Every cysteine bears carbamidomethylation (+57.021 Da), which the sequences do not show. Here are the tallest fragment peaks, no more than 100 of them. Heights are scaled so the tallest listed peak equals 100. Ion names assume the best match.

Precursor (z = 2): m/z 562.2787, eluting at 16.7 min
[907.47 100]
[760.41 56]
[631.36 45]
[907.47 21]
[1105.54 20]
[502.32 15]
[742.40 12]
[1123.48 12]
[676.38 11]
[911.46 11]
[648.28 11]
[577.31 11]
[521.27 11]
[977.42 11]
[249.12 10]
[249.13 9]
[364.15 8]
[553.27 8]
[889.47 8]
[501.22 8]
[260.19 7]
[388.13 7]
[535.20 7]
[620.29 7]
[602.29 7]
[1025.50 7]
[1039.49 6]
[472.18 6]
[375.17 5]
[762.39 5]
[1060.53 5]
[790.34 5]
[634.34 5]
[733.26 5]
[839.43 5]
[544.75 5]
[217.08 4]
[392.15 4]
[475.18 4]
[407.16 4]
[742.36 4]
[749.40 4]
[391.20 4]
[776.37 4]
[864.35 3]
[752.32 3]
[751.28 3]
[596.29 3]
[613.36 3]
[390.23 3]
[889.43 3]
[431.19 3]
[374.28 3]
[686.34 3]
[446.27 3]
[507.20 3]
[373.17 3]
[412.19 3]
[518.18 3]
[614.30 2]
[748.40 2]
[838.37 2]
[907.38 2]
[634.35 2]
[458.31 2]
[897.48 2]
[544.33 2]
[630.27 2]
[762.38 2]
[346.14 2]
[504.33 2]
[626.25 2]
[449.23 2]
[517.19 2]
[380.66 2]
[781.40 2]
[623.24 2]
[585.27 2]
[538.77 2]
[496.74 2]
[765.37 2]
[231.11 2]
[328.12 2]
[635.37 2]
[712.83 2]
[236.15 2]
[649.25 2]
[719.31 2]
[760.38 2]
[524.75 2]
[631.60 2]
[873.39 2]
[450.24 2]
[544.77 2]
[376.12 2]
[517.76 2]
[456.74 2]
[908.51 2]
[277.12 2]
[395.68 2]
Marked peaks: b2+ at 217.08, internal-EF-CO at 249.12, y2+ at 260.19, internal-EF at 277.12, b3-H2O+ at 346.14, b3+ at 364.15, internal-EEE at 388.13, b4-H2O+ at 475.18, internal-EEEL at 501.22, y4+ at 502.32, internal-EFEE at 535.20, parent-H2O++ at 553.27, y5-H2O+ at 613.36, y5+ at 631.36, b6-H2O+ at 733.26, y6-H2O+ at 742.40, b6+ at 751.28, y6+ at 760.41, b7+ at 864.35, y7-H2O+ at 889.47, y7+ at 907.47
Suggested sequence: SEFEEELLK 0.99
Modifications: none | Molecular formula: C50H78N10O19 | Monoisotopic mass: 1122.5445 Da | Error: -1.4 ppm | Matched intensity: 49% | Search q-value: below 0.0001 | Taxon: Akkermansia muciniphila

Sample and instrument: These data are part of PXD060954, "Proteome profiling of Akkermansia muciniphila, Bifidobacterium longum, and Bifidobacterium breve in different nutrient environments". Species of origin: Akkermansia muciniphila ATCC BAA-835. Sample details: strain: ATCC BAA-835; treatment: monoculture; medium: BHI base medium; material: cell pellet; time: 24 h. Cleavage enzyme: trypsin. Data acquired on timsTOF Pro.